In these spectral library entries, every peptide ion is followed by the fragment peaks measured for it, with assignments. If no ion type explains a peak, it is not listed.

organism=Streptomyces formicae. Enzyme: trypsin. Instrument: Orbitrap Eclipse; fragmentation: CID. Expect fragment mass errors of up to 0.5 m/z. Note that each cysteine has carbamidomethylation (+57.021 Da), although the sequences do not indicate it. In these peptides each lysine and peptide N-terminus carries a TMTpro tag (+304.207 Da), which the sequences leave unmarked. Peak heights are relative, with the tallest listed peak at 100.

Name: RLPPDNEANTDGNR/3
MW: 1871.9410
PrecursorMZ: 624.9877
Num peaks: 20
329.11 4 y3-NH3+
346.16 46 y3+
442.28 100 b5++
557.43 9 b2-NH3+
558.39 3 b2-NH3+ isotope
562.20 3 y5+
563.80 9 b7++
599.23 5 b8++
650.27 7 y12++
656.38 3 b9++
676.26 4 y6+
747.34 11 y7+
764.43 77 b11++
792.78 3 b12++
850.34 11 b13++
858.40 26 y8-H2O+
883.51 4 b5+
990.36 45 y9+
991.37 15 y9+ isotope
1299.48 3 y12+
Conf.: confident, 99%